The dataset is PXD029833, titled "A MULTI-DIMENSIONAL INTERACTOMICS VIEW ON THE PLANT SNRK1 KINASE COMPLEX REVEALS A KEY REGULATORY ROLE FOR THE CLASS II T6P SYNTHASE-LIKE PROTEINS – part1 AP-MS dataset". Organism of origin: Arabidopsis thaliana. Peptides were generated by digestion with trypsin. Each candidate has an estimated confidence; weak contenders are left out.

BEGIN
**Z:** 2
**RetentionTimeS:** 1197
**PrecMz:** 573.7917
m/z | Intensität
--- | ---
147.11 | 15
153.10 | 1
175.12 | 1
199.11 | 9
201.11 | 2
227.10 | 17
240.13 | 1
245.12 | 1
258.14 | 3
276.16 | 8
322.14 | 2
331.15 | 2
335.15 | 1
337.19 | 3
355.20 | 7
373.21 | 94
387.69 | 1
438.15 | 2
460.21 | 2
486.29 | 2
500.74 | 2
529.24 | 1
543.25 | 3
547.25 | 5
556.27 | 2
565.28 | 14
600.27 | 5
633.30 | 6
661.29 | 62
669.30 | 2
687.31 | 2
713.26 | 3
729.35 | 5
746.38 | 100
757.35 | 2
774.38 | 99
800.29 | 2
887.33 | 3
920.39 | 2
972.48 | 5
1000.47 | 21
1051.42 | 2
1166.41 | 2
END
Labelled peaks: 147.11 (y1), 199.11 (int. PE-CO), 227.10 (int. PE), 258.14 (y2-H2O), 276.16 (y2), 322.14 (b6-H2O(2+)), 331.15 (b6(2+)), 355.20 (y3-H2O), 373.21 (y3), 387.69 (b7(2+)), 460.21 (b4), 486.29 (y4), 500.74 (b9(2+)), 529.24 (b5-H2O), 547.25 (b5), 565.28 (prec-NH3(2+)), 633.30 (a6), 661.29 (b6), 746.38 (a7), 757.35 (b7-NH3), 774.38 (b7), 972.48 (a9), 1000.47 (b9)
ID: RESSSNIPEK (prob. 99%)
Modified residues: none; Calculated mass: 1145.5677 Da; Precursor mass error: +1.0 ppm; Matched intensity: 92%; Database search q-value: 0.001; Order taken from the database: R1-S4